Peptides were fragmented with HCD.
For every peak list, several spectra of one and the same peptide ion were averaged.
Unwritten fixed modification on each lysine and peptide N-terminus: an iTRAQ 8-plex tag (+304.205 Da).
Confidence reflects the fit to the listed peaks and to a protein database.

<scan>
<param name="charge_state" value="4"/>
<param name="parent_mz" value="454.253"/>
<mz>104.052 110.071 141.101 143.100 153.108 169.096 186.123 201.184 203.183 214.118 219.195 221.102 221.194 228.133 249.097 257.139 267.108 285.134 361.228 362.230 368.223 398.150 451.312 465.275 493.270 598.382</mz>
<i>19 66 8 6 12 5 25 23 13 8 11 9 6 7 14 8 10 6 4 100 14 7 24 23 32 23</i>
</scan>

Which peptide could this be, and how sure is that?
GMLNVMEHFK
P(correct): 99%

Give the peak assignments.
[(362.230, "b1"), (110.071, "imm. H"), (493.270, "b2"), (186.123, "internal-NV-CO"), (451.312, "y1"), (598.382, "y2"), (465.275, "a2"), (104.052, "imm. M"), (368.223, "y3++"), (249.097, "internal-EH-H2O"), (267.108, "internal-EH"), (214.118, "internal-NV"), (257.139, "internal-HF-CO"), (228.133, "internal-LN"), (398.150, "internal-MEH"), (285.134, "internal-HF")]

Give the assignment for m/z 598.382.
The m/z 598.382 peak is y2, meaning the last 2 residues (FK), charge 1+.

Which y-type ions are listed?
y1, y2 and y3.

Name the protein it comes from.
Myrosinase 2 (TGG2, Q9C5C2), residues 409 to 418.

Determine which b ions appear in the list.
b1 and b2.